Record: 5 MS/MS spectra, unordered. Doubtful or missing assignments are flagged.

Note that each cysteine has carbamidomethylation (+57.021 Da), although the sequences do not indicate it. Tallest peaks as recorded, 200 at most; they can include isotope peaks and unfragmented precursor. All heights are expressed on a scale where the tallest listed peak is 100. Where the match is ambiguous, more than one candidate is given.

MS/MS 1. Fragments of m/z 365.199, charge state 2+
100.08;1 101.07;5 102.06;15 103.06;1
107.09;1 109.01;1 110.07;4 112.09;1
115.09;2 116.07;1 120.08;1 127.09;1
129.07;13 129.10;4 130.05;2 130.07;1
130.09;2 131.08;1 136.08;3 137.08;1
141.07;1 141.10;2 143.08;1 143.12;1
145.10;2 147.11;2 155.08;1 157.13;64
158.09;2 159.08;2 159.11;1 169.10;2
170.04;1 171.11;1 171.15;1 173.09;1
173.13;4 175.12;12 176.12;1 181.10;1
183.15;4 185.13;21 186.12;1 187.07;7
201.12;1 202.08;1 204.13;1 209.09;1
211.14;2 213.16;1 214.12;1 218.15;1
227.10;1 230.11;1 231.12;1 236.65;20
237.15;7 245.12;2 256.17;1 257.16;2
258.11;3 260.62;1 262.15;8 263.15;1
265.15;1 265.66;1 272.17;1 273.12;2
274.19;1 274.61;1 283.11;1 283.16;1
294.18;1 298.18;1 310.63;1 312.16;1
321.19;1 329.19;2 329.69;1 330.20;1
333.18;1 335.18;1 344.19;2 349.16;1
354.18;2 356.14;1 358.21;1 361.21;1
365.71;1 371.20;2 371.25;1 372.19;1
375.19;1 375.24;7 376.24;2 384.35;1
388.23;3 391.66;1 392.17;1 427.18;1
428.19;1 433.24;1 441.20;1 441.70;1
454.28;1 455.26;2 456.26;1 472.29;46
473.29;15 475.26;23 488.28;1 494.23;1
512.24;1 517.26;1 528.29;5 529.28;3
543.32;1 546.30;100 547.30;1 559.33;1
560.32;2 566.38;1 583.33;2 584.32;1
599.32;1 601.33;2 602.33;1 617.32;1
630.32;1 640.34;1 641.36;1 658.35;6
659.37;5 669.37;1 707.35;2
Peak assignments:
- y1, 175.12
- y2, 262.15
- y3, 375.24
- y4, 472.29
- y4^2+, 236.65
- y5, 601.33
- y6, 658.35
- b2, 129.07
- b3, 258.11
- y1-NH3, 158.09
- y2-NH3, 245.12
- y3-NH3, 358.21
- y4-H2O, 454.28
- y4-NH3, 455.26
- y5-H2O, 583.33
- y6-H2O, 640.34
- a2, 101.07
- a3, 230.11
- PLS internal, 298.18
- imm. E, 102.06
- imm. R-NH3, 112.09
- imm. E 13C, 103.06
- b2 13C, 130.07
- y1 13C, 176.12
- a3 13C, 231.12
- y4^2+ 13C, 237.15
- y2 13C, 263.15
- y3 13C, 376.24
- y4-NH3 13C, 456.26
- y4 13C, 473.29
- y5-H2O 13C, 584.32
- y5 13C, 602.33
Best match: AGEPLSR
Conf.: 95%
Theoretical neutral mass: 728.3817 Da; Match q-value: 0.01; Protein match: Phosphatidylserine decarboxylase proenzyme (psd, Q2SZP7); Stretches of unproven order: none

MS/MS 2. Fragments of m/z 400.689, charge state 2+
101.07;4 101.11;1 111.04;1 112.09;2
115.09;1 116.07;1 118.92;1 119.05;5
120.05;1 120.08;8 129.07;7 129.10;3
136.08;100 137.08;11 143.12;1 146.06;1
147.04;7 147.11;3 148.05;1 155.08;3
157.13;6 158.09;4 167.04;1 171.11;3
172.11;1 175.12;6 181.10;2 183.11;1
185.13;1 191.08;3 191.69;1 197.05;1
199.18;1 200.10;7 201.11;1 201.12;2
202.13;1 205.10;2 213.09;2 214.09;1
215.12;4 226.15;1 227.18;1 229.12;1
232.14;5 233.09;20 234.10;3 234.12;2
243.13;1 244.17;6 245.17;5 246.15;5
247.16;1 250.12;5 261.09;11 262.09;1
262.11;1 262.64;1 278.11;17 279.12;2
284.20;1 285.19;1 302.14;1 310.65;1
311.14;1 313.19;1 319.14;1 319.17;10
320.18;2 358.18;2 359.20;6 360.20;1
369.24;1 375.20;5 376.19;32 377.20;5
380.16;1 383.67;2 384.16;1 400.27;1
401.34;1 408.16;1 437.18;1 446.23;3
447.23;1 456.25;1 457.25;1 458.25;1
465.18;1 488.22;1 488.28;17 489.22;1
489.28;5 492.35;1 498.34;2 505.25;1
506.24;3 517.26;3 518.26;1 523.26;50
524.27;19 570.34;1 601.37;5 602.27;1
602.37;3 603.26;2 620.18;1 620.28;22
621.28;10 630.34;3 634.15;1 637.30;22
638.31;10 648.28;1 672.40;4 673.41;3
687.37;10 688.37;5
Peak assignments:
- y1, 175.12
- y2, 232.14
- y3, 319.17
- y4, 376.19
- y5, 523.26
- y6, 637.30
- b2, 278.11
- y1-NH3, 158.09
- y2-NH3, 215.12
- y3-NH3, 302.14
- y4-H2O, 358.18
- y5-H2O, 505.25
- y5-NH3, 506.24
- y6-NH3, 620.28
- y6-NH3^2+, 310.65
- b2-NH3, 261.09
- b3-NH3, 408.16
- b4-NH3, 465.18
- a2, 250.12
- FG internal, 205.10
- NFG internal, 319.14
- imm. R-NH3, 112.09
- imm. F, 120.08
- imm. Y, 136.08
- imm. Y 13C, 137.08
- b2-NH3 13C, 262.09
- b2 13C, 279.12
- y3 13C, 320.18
- y4 13C, 377.20
- y5 13C, 524.27
- y6-NH3 13C, 621.28
- y6 13C, 638.31
Best match: YNFGSGR
Conf.: 98%
Theoretical neutral mass: 799.3613 Da; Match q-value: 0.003; Protein match: Large ribosomal subunit protein uL3 (rplC, Q2SU27); Stretches of unproven order: none

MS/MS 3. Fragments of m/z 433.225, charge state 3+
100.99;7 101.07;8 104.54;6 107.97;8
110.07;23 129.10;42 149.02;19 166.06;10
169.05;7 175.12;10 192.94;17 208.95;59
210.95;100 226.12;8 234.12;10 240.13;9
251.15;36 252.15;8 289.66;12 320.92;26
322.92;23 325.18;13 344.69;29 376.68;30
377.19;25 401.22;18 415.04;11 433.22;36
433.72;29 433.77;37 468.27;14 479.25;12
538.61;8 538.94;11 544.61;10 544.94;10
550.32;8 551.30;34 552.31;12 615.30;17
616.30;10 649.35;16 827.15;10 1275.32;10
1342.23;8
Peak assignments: no ion series assigned
Best match: no reliable match

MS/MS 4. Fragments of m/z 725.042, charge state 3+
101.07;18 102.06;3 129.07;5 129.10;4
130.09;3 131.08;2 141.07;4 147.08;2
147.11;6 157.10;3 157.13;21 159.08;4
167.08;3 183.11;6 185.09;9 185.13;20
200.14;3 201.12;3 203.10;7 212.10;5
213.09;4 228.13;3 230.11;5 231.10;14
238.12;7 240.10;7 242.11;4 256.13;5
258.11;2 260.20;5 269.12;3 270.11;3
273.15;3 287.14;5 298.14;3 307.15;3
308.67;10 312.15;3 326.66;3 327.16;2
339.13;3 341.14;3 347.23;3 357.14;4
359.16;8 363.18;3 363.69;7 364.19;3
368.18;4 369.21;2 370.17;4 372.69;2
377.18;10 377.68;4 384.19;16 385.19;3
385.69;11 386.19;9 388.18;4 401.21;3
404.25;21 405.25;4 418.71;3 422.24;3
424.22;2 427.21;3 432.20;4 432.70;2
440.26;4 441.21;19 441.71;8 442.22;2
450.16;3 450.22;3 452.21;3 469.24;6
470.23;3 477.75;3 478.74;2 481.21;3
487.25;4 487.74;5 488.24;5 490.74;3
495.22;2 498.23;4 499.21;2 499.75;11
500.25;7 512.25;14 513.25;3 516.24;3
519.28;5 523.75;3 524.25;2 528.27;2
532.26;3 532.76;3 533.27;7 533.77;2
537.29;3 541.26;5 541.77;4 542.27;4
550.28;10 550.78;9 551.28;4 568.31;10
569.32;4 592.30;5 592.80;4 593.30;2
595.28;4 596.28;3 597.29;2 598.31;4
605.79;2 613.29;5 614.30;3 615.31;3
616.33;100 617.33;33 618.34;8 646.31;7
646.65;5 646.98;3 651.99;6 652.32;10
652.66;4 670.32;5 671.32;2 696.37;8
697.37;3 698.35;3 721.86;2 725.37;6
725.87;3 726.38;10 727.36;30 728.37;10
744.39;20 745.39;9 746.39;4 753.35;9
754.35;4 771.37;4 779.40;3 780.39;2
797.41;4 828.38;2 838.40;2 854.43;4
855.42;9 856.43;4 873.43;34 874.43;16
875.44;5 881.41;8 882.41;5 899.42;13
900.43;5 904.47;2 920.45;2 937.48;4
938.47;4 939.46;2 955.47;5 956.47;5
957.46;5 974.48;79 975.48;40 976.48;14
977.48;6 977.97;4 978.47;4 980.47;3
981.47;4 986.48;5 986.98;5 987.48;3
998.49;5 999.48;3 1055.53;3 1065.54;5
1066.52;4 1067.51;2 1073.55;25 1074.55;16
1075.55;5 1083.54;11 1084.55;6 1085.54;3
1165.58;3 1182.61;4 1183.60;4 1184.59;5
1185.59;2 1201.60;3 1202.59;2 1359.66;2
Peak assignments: no ion series assigned
Best match: unknown

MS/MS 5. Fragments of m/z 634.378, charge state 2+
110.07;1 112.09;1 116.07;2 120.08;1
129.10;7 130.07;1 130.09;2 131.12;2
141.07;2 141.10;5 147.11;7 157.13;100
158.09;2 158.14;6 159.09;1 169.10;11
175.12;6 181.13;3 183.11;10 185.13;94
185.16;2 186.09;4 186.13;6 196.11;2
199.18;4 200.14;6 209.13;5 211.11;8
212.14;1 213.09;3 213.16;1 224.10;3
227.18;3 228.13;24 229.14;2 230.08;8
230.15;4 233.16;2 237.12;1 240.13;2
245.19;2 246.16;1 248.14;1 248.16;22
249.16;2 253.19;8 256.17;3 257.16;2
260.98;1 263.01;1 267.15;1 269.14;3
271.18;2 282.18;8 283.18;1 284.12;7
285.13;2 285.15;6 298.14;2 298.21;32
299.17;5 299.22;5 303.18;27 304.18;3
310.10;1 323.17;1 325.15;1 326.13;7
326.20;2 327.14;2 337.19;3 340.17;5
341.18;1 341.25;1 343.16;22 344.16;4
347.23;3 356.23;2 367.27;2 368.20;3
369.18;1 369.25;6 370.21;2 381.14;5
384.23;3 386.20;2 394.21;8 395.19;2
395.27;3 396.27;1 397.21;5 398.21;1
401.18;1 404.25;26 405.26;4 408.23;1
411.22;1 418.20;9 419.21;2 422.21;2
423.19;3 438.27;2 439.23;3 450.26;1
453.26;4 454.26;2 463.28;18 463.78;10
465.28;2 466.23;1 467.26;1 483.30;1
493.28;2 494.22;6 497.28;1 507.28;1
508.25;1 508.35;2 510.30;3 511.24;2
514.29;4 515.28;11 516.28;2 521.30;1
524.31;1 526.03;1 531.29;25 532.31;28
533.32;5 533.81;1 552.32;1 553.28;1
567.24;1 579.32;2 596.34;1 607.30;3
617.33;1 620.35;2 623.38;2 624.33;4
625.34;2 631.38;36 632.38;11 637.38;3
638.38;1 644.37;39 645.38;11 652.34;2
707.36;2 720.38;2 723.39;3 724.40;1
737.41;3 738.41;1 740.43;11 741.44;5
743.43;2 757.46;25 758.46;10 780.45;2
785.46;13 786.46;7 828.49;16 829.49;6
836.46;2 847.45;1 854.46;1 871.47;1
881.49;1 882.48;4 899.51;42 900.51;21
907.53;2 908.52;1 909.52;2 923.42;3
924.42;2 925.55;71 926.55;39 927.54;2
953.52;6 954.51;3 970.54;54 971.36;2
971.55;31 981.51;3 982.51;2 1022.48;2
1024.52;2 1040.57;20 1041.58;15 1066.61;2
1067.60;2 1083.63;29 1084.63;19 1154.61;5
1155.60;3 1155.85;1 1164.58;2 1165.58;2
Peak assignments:
- y1, 175.12
- y2, 303.18
- y9, 899.51
- y9^2+, 450.26
- y10, 970.54
- y11, 1083.63
- b2, 185.13
- b3, 298.21
- b4, 369.25
- b11^2+, 483.30
- y1-NH3, 158.09
- y9-H2O, 881.49
- y9-NH3, 882.48
- y10-NH3, 953.52
- y11-NH3, 1066.61
- y11-NH3^2+, 533.81
- a2, 157.13
- a4, 341.25
- AAP internal, 240.13
- ALA internal, 256.17
- GKA internal, 257.16
- KAA internal, 271.18
- AAPT internal, 341.18
- PTGK internal, 384.23
- imm. R-NH3, 112.09
- a2 13C, 158.14
- b2 13C, 186.13
- b3 13C, 299.22
- y2 13C, 304.18
- y9 13C, 900.51
- y10 13C, 971.55
- y11 13C, 1084.63
Best match: IALAAPTGKAAQR
Conf.: 55%
Close rivals: anything else - 45%

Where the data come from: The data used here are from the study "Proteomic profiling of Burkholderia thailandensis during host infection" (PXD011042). The study's record names Homo sapiens and Burkholderia thailandensis. Click reaction with biotin-alkyne and streptavidin enrichment; short SDS-PAGE lane cut into 10 bands, in-gel trypsin digestion; nanoLC C18 coupled to Q Exactive, data-dependent top-15, label-free spectral counting. Sample details: extract: total lysate (input); fraction: gel band 9. Digestion of the proteins employed trypsin. Spectra from Q Exactive.